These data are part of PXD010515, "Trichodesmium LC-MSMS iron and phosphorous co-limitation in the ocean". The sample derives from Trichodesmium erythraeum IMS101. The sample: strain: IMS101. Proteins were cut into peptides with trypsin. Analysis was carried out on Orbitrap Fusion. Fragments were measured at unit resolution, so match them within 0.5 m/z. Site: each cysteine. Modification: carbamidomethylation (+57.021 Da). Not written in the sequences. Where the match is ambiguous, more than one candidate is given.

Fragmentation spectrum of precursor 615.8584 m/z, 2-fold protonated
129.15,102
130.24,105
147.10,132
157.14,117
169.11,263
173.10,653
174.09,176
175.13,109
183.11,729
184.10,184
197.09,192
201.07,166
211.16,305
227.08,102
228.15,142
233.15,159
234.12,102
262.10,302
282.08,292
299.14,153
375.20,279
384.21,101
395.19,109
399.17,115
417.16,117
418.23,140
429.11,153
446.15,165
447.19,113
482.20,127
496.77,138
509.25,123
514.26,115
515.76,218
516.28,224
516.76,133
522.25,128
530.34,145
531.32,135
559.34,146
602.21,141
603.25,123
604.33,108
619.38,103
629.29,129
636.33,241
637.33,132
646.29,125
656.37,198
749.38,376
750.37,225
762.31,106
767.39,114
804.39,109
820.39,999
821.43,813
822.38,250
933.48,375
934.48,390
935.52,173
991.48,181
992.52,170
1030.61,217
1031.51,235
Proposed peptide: SLPLALNFIDK [99%]
Chemical formula: C58H95N13O16
Explained intensity: 40%
Cleavages seen: 9 of 10
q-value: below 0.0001
Labelled peaks:
mz,ion
147.10,y1 +K
262.10,y2 +D
375.20,y3 +I
522.25,y4 +F
636.33,y5 +N
749.38,y6 +L
820.39,y7 +A
933.48,y8 +L
1030.61,y9 +P
515.76,y9++
201.07,b2 +SL
482.20,b5 +PLA
129.15,y1-H2O
183.11,b2-H2O
173.10,a2
637.33,y5 M+1
750.37,y6 M+1